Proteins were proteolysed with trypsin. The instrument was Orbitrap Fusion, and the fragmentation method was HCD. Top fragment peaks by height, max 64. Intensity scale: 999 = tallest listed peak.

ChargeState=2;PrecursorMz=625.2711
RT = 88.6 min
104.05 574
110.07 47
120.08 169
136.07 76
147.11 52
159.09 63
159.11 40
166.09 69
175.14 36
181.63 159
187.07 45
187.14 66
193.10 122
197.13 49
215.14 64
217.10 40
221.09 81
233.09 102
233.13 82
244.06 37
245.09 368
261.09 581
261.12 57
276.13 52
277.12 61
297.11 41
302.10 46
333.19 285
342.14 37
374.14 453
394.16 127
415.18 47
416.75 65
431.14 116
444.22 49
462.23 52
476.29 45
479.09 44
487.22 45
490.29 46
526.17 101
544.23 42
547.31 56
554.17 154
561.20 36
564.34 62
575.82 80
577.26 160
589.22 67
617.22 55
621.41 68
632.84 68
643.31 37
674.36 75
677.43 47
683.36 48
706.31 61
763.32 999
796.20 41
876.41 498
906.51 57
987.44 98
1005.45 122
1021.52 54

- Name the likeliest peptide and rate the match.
  [Acetyl]-AMEIGEDEWK
Conf.: high

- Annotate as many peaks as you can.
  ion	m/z
immonium M	104.05
y1	147.11
immonium W	159.09
int(GE)	187.07
a2	217.10
int(ME-CO)	233.09
b2	245.09
int(ME)	261.09
int(GED)	302.10
y2	333.19
b3	374.14
int(IGED)	415.18
y3-H2O	444.22
y3	462.23
b4	487.22
y4	577.26
y5	706.31
y6	763.32
y7	876.41
y8-H2O	987.44
y8	1005.45

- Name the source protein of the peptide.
  Uric acid degradation bifunctional protein TTL (TTL, Q9LVM5), residues 2 to 11; number of other genes with the same peptide: 1.

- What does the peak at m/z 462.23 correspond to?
  Peak m/z 462.23 -> y3: the last 3 residues (EWK), charge 1+.

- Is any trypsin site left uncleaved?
  None were missed.